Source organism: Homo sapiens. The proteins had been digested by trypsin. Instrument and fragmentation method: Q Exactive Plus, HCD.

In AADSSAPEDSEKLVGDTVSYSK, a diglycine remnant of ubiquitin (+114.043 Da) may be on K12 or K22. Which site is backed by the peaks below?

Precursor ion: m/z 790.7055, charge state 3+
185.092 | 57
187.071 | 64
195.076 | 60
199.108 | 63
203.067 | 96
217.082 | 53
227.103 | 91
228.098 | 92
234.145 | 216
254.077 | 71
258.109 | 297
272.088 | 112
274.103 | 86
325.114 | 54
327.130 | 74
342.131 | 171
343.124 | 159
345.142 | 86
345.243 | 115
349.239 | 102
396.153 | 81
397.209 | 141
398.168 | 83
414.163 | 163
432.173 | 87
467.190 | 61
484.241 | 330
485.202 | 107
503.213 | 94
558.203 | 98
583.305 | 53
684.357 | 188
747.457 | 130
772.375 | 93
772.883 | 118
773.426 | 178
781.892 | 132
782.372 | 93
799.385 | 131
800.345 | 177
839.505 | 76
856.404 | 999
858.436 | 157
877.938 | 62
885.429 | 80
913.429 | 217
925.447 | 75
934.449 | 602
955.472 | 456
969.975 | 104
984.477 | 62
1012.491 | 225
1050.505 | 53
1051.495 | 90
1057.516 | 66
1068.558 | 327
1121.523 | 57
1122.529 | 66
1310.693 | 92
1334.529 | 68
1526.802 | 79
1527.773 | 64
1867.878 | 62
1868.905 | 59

y4 at 484.241, y8 at 856.404 and y9 at 955.472 can be explained by K12 but not by K22. Assigned site K12: AADSSAPEDSEK[+114.0429]LVGDTVSYSK.

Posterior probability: 0.99
Matched peaks: 187.071 (int(AD)); 199.108 (y3++); 203.067 (int(DS)); 217.082 (int(SE)); 227.103 (int(PE)); 234.145 (y2); 258.109 (b3); 274.103 (int(ADS)); 327.130 (b4-H2O); 342.131 (int(PED)); 345.142 (b4); 397.209 (y3); 414.163 (b5-H2O); 432.173 (b5); 484.241 (y4); 485.202 (b6-H2O); 503.213 (b6); 558.203 (int(PEDSE)); 583.305 (y5); 684.357 (y6); 799.385 (y7); 800.345 (int(PEDSEK[+114.0429])); 856.404 (y8); 925.447 (y16-H2O++); 934.449 (y16++); 955.472 (y9); 969.975 (y17++); 1068.558 (y10); 1310.693 (y11); 1867.878 (y16)